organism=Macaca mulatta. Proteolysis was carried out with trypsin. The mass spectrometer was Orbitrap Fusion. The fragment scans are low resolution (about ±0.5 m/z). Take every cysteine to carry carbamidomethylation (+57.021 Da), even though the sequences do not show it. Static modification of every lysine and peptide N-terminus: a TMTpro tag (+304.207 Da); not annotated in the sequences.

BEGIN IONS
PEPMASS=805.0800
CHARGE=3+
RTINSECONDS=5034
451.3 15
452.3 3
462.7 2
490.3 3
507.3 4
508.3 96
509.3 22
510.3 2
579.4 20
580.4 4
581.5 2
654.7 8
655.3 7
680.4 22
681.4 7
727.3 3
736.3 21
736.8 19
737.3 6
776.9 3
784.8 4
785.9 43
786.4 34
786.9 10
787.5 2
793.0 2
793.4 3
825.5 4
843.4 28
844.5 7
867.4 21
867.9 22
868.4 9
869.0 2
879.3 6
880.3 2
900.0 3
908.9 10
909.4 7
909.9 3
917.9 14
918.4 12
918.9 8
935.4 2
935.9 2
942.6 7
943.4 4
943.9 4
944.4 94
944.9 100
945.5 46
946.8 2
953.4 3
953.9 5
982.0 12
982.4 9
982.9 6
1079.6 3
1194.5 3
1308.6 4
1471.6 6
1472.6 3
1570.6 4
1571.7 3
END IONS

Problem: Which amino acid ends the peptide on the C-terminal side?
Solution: Lysine, symbol K.

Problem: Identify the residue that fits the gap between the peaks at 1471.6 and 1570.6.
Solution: It works out to 99.0, which fits valine (V) (residue mass 99.1).

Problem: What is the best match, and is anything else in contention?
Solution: GEADAMSLDGGYVYTAGK, 99%

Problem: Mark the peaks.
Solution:
m/z 451.3: y_1+
m/z 452.3: y_1+ isotope
m/z 490.3: y_2-H2O+
m/z 508.3: y_2+
m/z 509.3: y_2+ isotope
m/z 579.4: y_3+
m/z 580.4: y_3+ isotope
m/z 654.7: b_11++
m/z 680.4: y_4+
m/z 681.4: y_4+ isotope
m/z 736.3: b_12++
m/z 776.9: b_13-H2O++
m/z 785.9: b_13++
m/z 825.5: y_5-H2O+
m/z 843.4: y_5+
m/z 844.5: y_5+ isotope
m/z 867.9: b_14++
m/z 879.3: b_6+
m/z 880.3: b_6+ isotope
m/z 908.9: b_15-H2O++
m/z 917.9: b_15++
m/z 942.6: y_6+
m/z 943.4: y_6+ isotope
m/z 944.9: b_16-H2O++
m/z 982.0: b_17++
m/z 1079.6: b_8+
m/z 1194.5: b_9+
m/z 1308.6: b_11+
m/z 1471.6: b_12+
m/z 1472.6: b_12+ isotope
m/z 1570.6: b_13+
m/z 1571.7: b_13+ isotope

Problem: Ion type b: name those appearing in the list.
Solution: b6, b8, b9, b11, b12, b13, b14, b15 and b17.

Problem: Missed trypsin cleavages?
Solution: Missed sites: 0.

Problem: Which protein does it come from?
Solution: Lactotransferrin (LTF, F7BYZ5), residues 443 to 460; the same sequence is also encoded elsewhere (other genes: 1).